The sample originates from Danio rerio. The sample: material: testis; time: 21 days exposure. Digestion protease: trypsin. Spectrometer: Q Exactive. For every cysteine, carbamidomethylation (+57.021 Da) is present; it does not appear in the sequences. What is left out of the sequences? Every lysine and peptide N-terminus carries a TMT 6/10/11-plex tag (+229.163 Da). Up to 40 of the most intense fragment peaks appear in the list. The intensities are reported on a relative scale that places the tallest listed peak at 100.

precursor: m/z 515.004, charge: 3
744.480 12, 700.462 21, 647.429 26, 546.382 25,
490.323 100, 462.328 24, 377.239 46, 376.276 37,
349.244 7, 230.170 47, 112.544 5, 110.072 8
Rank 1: FIPIVPTGIK - confident
Mods: only the fixed ones | Formula: C70[13C]8H129N13[15N]2O16 | Calculated monoisotopic mass: 1541.9951 Da | Explained intensity: 96% | Protein: Lumican (lum, Q6IQQ7) | Taxon: Danio rerio | Precursor neutral mass: 1541.990 Da | Order not fixed by the main ion series: P3-I4, G8-I9
Identified fragments: 230.170 [whole tag], 349.244 [a1], 376.276 [y1], 377.239 [b1], 462.328 [a2], 490.323 [b2], 546.382 [y3], 647.429 [y4], 700.462 [b4], 744.480 [y5]